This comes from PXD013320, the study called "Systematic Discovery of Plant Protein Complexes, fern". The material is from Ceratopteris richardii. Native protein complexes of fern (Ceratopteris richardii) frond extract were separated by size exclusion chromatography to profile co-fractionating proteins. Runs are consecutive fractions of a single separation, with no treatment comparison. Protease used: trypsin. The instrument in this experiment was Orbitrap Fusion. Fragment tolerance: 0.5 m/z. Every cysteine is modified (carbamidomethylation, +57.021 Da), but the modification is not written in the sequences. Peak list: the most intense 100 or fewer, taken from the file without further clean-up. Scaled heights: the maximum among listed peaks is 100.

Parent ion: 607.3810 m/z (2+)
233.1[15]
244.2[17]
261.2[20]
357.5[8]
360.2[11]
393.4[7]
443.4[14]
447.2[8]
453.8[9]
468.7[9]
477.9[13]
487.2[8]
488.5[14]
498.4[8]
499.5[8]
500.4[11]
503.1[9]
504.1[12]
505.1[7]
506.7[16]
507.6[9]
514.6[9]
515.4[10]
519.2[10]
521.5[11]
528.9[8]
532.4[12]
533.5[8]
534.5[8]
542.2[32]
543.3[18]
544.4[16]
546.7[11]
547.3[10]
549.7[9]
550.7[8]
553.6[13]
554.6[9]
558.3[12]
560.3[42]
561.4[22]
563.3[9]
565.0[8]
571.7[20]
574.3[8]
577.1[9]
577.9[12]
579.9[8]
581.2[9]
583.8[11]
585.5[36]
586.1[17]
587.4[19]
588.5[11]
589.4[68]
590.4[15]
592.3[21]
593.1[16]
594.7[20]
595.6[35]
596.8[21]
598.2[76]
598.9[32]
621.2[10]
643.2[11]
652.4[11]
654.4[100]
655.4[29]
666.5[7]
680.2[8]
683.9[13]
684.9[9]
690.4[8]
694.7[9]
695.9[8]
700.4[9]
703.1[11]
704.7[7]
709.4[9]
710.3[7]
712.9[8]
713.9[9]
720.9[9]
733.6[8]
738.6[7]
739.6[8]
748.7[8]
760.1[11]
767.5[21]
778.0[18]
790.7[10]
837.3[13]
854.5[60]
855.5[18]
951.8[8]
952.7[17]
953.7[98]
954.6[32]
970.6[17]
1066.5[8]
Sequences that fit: {"FIVSLPSLIPK": 0.99}
Modifications: none
Molecular formula: C60H100N12O14
Monoisotopic mass: 1212.7482 Da
Error: -0.6 ppm
Explained intensity: 34%
Source protein: 4-coumarate--CoA ligase (KP509_25G005600, A0A8T2RMJ8)
Annotation: 654.4 (y6); 953.7 (y9); 598.2 (prec-H2O++); 854.5 (y8); 560.3 (b5); 954.6 (y9 13C); 655.4 (y6 13C); 767.5 (y7); 261.2 (b2); 855.5 (y8 13C); 970.6 (b9); 244.2 (y2); 233.1 (a2); 360.2 (b3); 447.2 (b4)